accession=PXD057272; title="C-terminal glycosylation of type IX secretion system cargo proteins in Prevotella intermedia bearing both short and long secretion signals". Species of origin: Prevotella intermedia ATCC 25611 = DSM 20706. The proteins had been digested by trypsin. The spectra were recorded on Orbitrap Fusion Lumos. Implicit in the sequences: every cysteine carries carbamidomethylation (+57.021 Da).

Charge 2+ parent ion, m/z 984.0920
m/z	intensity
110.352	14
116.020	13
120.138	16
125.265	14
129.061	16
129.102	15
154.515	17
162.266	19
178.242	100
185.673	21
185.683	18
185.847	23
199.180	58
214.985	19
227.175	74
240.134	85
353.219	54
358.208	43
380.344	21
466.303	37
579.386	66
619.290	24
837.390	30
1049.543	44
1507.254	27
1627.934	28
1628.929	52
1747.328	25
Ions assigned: 358.208 (y3); 619.290 (y5); 837.390 (y7); 1049.543 (y9); 1627.934 (y15); 227.175 (b2); 579.386 (b6); 129.102 (y1-H2O); 199.180 (a2); 240.134 (internal PAA); 353.219 (internal IPAA); 466.303 (internal PAAIL); 1628.929 (y15 iso1)
Likeliest peptide: IIIPAAILLVLAFTCPNK
How sure: probable
Close rivals: none
PTMs: only the fixed ones
Elemental formula: C94H159N21O22S
Monoisotopic mass: 1966.1689 Da
Explained intensity: 63%
Cleavages seen: 7 of 17
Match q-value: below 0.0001
Residues the ladder does not order: P4-A6, V10-L11, A12-F13, T14-C15, P16-K18